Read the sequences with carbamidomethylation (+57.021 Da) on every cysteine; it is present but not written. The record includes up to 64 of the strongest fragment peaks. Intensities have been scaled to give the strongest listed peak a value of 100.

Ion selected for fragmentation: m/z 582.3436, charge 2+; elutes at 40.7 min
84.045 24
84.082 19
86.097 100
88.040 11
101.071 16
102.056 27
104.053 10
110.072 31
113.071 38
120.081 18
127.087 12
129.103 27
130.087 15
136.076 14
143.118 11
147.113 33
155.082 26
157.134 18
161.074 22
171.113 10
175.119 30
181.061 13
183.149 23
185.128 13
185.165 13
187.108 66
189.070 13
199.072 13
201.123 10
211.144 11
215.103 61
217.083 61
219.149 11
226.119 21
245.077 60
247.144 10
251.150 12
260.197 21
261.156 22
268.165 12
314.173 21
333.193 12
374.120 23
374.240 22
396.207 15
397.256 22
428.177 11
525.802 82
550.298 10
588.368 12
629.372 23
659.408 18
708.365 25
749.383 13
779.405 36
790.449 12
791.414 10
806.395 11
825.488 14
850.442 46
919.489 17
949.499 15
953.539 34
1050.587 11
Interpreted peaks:
y1 +K	147.113
y2 +I	260.197
y3 +H	397.256
y7	825.488
y9 +GA	953.539
y10 +P	1050.587
y10²⁺	525.802
b2 +LP	211.144
b3 +G	268.165
y1-H2O	129.103
y1-NH3	130.087
a2	183.149
int. PGA	226.119
int. PGASD	428.177
immonium K-NH3	84.082
immonium L/I	86.097
immonium D	88.040
immonium H	110.072
Leading candidate: LPGASDIIHIK (confidence 99%)
Modifications: none; Formula: C53H90N14O15; Theoretical neutral mass: 1162.6710 Da; Intensity explained: 33%; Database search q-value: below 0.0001; Observed mass: 1162.673 Da
Probably co-isolated: DVVAASAFVER/2 at m/z 582.31, with y1 175.119, b2 215.103, b3 314.173, y4 550.298, y6 708.365, y7 779.405, y8 850.442

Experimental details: The peptides result from digestion with trypsin. Ions fragmented via HCD.